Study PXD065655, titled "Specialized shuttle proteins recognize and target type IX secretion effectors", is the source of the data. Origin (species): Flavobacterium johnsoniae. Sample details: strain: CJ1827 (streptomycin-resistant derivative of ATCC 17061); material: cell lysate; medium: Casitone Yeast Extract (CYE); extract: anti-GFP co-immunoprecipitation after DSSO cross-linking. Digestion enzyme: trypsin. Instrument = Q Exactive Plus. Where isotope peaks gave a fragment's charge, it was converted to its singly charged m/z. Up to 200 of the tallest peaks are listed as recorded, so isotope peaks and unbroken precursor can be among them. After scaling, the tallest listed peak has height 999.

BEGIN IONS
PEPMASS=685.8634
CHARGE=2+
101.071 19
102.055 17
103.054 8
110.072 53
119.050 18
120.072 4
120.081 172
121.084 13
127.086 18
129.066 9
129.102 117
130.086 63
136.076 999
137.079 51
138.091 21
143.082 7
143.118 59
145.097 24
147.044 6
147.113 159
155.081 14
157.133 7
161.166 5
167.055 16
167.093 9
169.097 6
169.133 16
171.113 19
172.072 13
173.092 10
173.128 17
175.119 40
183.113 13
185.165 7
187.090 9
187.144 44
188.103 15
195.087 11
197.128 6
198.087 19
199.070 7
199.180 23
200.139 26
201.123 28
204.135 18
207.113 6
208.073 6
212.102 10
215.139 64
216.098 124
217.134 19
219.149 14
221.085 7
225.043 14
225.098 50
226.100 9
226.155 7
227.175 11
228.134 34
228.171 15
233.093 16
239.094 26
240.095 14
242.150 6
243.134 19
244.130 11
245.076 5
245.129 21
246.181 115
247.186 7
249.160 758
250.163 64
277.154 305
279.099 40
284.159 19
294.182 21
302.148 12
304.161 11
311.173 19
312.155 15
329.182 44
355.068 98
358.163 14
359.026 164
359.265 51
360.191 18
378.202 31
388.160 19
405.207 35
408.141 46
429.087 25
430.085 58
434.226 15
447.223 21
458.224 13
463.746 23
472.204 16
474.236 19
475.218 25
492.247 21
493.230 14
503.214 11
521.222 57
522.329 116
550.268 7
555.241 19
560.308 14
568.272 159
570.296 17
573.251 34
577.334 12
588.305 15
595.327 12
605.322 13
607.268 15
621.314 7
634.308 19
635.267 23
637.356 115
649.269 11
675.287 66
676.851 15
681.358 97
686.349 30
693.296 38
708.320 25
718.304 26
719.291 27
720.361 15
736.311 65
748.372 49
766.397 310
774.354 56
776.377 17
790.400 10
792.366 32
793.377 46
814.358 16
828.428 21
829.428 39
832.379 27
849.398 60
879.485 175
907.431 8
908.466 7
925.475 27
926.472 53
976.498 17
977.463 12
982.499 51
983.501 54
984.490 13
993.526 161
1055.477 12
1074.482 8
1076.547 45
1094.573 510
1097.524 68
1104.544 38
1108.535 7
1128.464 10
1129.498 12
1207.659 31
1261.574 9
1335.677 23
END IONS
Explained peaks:
| m/z | ion |
|---|---|
| 147.113 | y_1 |
| 246.181 | y_2 |
| 359.265 | y_3 |
| 522.329 | y_4 |
| 637.356 | y_5 |
| 766.397 | y_6 |
| 879.485 | y_7 |
| 993.526 | y_8 |
| 1094.573 | y_9 |
| 1207.659 | y_10 |
| 277.154 | b_2 |
| 378.202 | b_3 |
| 492.247 | b_4 |
| 849.398 | b_7 |
| 129.102 | y_1-H2O |
| 130.086 | y_1-NH3 |
| 228.171 | y_2-H2O |
| 976.498 | y_8-NH3 |
| 595.327 | y_10-H2O^2 |
| 360.191 | b_3-H2O |
| 474.236 | b_4-H2O |
| 475.218 | b_4-NH3 |
| 588.305 | b_5-NH3 |
| 832.379 | b_7-NH3 |
| 249.160 | a_2 |
| 187.144 | int LT-CO |
| 188.103 | int TN-CO |
| 197.128 | int LT-H2O |
| 198.087 | int TN-H2O |
| 200.139 | int NI-CO |
| 215.139 | int LT |
| 216.098 | int TN |
| 228.134 | int NI |
| 243.134 | int IE |
| 245.076 | int ED |
| 279.099 | int DY |
| 311.173 | int LTN-H2O |
| 329.182 | int LTN |
| 358.163 | int IED |
| 408.141 | int EDY |
| 458.224 | int TNIE |
| 472.204 | int NIED |
| 521.222 | int IEDY |
| 102.055 | immonium E |
| 136.076 | immonium Y |
| 137.079 | immonium Y 13C |
| 247.186 | y_2 13C |
| 250.163 | a_2 13C |
Leading candidate: YLTNIEDYIVK (0.99)
PTMs: none; Molecular formula: C64H99N13O20; Calculated mass: 1369.7129 Da; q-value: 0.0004; Measured neutral mass: 1369.712 Da; Order not fixed by the main ion series: none